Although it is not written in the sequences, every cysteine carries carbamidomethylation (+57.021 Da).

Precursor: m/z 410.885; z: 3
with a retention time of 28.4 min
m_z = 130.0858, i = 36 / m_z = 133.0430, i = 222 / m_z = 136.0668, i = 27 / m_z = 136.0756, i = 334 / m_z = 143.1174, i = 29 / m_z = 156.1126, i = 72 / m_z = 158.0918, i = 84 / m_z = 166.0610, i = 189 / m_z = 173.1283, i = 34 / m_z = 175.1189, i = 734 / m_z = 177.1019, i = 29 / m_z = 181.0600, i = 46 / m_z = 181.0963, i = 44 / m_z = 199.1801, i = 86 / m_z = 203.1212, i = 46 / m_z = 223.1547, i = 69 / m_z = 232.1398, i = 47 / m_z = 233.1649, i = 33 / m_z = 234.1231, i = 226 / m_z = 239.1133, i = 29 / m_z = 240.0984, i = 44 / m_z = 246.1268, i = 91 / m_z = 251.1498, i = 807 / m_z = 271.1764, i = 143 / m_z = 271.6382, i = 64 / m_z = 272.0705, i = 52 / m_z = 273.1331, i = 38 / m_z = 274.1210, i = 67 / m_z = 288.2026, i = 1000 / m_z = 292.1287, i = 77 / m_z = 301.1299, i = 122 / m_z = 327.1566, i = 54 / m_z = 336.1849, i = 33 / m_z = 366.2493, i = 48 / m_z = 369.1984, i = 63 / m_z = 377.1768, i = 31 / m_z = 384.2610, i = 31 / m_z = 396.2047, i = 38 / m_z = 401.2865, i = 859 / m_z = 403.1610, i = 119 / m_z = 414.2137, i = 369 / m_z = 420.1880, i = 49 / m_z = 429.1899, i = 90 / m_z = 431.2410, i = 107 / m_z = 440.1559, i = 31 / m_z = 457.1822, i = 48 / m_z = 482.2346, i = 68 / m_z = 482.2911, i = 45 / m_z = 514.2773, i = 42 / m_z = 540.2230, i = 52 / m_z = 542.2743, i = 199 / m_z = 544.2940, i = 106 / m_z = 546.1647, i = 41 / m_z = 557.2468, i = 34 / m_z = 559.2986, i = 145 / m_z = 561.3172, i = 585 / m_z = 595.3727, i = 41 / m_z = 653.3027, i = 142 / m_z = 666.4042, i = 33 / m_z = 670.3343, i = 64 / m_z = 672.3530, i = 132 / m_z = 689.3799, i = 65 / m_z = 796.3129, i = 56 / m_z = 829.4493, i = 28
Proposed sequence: IHYQQCLLR (99%)
Mods: only the fixed ones
Backbone bonds with an ion: 7 of 8
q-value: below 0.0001
What each peak is:
m_z = 130.0858, i = 36, ann = n/a / m_z = 133.0430, i = 222, ann = imm(C(cam)) / m_z = 136.0668, i = 27, ann = n/a / m_z = 136.0756, i = 334, ann = imm(Y) / m_z = 143.1174, i = 29, ann = n/a / m_z = 156.1126, i = 72, ann = n/a / m_z = 158.0918, i = 84, ann = y1-NH3 / m_z = 166.0610, i = 189, ann = n/a / m_z = 173.1283, i = 34, ann = n/a / m_z = 175.1189, i = 734, ann = y1 / m_z = 177.1019, i = 29, ann = n/a / m_z = 181.0600, i = 46, ann = n/a / m_z = 181.0963, i = 44, ann = n/a / m_z = 199.1801, i = 86, ann = n/a / m_z = 203.1212, i = 46, ann = n/a / m_z = 223.1547, i = 69, ann = a2 / m_z = 232.1398, i = 47, ann = n/a / m_z = 233.1649, i = 33, ann = n/a / m_z = 234.1231, i = 226, ann = n/a / m_z = 239.1133, i = 29, ann = n/a / m_z = 240.0984, i = 44, ann = n/a / m_z = 246.1268, i = 91, ann = int(CL-CO) / m_z = 251.1498, i = 807, ann = b2 / m_z = 271.1764, i = 143, ann = y2-NH3 / m_z = 271.6382, i = 64, ann = b4++ / m_z = 272.0705, i = 52, ann = n/a / m_z = 273.1331, i = 38, ann = int(HY-CO) / m_z = 274.1210, i = 67, ann = int(CL) / m_z = 288.2026, i = 1000, ann = y2 / m_z = 292.1287, i = 77, ann = int(YQ) / m_z = 301.1299, i = 122, ann = int(HY) / m_z = 327.1566, i = 54, ann = b5-NH3++ / m_z = 336.1849, i = 33, ann = n/a / m_z = 366.2493, i = 48, ann = n/a / m_z = 369.1984, i = 63, ann = n/a / m_z = 377.1768, i = 31, ann = n/a / m_z = 384.2610, i = 31, ann = y3-NH3 / m_z = 396.2047, i = 38, ann = b3-H2O / m_z = 401.2865, i = 859, ann = y3 / m_z = 403.1610, i = 119, ann = n/a / m_z = 414.2137, i = 369, ann = b3 / m_z = 420.1880, i = 49, ann = int(YQQ) / m_z = 429.1899, i = 90, ann = int(HYQ) / m_z = 431.2410, i = 107, ann = n/a / m_z = 440.1559, i = 31, ann = n/a / m_z = 457.1822, i = 48, ann = n/a / m_z = 482.2346, i = 68, ann = y7-NH3++ / m_z = 482.2911, i = 45, ann = n/a / m_z = 514.2773, i = 42, ann = a4 / m_z = 540.2230, i = 52, ann = n/a / m_z = 542.2743, i = 199, ann = b4 / m_z = 544.2940, i = 106, ann = y4-NH3 / m_z = 546.1647, i = 41, ann = n/a / m_z = 557.2468, i = 34, ann = int(HYQQ) / m_z = 559.2986, i = 145, ann = n/a / m_z = 561.3172, i = 585, ann = y4 / m_z = 595.3727, i = 41, ann = n/a / m_z = 653.3027, i = 142, ann = b5-NH3 / m_z = 666.4042, i = 33, ann = n/a / m_z = 670.3343, i = 64, ann = b5 / m_z = 672.3530, i = 132, ann = y5-NH3 / m_z = 689.3799, i = 65, ann = y5 / m_z = 796.3129, i = 56, ann = n/a / m_z = 829.4493, i = 28, ann = n/a

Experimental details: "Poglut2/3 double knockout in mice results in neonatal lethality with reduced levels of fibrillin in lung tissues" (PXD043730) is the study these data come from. The biological material was derived from Mus musculus. Digested with trypsin. MS instrument: Q Exactive | fragmentation: HCD.